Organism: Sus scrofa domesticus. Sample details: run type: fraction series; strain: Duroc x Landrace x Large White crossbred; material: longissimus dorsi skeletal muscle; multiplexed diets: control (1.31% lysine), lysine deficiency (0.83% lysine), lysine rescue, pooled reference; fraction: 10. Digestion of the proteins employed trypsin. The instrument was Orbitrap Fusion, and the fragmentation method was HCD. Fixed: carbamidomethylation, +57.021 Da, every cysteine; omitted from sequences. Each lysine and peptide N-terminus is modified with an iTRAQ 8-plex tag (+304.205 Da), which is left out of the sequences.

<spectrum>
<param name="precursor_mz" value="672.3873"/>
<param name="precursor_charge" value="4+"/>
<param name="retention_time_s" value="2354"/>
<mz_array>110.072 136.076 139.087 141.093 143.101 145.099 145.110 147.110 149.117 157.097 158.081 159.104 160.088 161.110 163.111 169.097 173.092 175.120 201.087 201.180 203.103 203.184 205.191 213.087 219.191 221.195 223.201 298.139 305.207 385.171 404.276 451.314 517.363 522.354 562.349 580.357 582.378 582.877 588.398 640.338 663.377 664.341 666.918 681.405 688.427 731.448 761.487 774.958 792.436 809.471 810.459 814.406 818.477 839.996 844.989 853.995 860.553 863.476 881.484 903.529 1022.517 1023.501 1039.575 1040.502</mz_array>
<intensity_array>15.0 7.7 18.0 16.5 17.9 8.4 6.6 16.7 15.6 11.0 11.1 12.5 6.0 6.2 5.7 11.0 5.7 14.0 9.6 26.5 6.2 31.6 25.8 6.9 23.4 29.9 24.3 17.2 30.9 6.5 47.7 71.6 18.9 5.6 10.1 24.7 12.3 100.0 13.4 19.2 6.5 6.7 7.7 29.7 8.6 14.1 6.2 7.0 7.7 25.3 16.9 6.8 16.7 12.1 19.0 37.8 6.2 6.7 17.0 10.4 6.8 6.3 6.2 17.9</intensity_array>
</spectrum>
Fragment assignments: 451.31 = y1 +K; 580.36 = y2 +E; 681.41 = y3 +T; 810.46 = y4 +E; 881.48 = y5 +A; 404.28 = b1 +V; 517.36 = b2 +L; 588.40 = b3 +A; 582.88 = b6^2 +SGK; 666.92 = b8^2 +PA; 731.45 = b9^2 +E; 774.96 = b10^2 +S; 818.48 = b11^2 +S; 854.00 = b12^2 +A; 903.53 = b13^2 +V; 562.35 = y2-H2O; 792.44 = y4-H2O; 863.48 = y5-H2O; 809.47 = b11-H2O^2; 844.99 = b12-H2O^2; 169.10 = int. PA; 173.09 = int. AE-CO; 201.09 = int. AE; 298.14 = int. PAE; 385.17 = int. PAES
Candidates: {"VLASGKPAESSAVAETEK": 0.99}
PTMs: only the fixed ones
Precursor error: -4.3 ppm
Matched intensity: 51%
Protein's organism: Sus scrofa
Observed mass: 2685.520 Da
Order taken from the database: S4-K6, P7-A8